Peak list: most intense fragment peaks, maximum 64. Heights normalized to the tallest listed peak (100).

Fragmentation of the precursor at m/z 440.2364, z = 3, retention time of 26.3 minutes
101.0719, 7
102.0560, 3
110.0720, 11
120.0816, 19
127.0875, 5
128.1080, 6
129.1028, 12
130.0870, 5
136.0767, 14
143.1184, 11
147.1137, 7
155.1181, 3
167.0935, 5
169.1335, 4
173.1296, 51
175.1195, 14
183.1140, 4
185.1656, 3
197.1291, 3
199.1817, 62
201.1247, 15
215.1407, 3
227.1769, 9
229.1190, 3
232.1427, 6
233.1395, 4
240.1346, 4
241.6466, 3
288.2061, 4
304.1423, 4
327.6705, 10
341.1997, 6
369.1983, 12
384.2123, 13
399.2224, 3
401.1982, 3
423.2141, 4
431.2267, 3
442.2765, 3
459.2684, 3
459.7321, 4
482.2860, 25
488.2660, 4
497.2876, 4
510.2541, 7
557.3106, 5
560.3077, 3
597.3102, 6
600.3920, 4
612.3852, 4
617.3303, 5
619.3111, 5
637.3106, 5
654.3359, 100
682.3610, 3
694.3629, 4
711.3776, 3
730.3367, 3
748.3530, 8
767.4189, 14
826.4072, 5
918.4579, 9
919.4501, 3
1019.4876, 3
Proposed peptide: TVVTGIEMFH[Carbamidomethyl]K (90%)
PTMs: carbamidomethylation on H10
Chemical formula: C59H95N15O17S
Explained intensity: 29%
Protein match: Elongation factor Tu, mitochondrial (TUFM, P49411)
Position in protein: 304-314
Precursor neutral mass: 1317.687 Da
Stretches of unproven order: T1-V2
What each peak is:
147.1137	y1
341.1997	y2
488.2660	y3
619.3111	y4
748.3530	y5
431.2267	y6^2
918.4579	y7
459.7321	y7^2
510.2541	y8^2
201.1247	b2
129.1028	y1-H2O
130.0870	y1-NH3
730.3367	y5-H2O
183.1140	b2-H2O
173.1296	a2
102.0560	imm. E
110.0720	imm. H
120.0816	imm. F

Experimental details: Sample organism: Homo sapiens. Recorded for this sample: material: kidney biopsy, formalin-fixed paraffin-embedded; clinical group: focal segmental glomerulosclerosis (children). enzyme=trypsin. Instrument used: Q Exactive HF. Fragmentation used: HCD.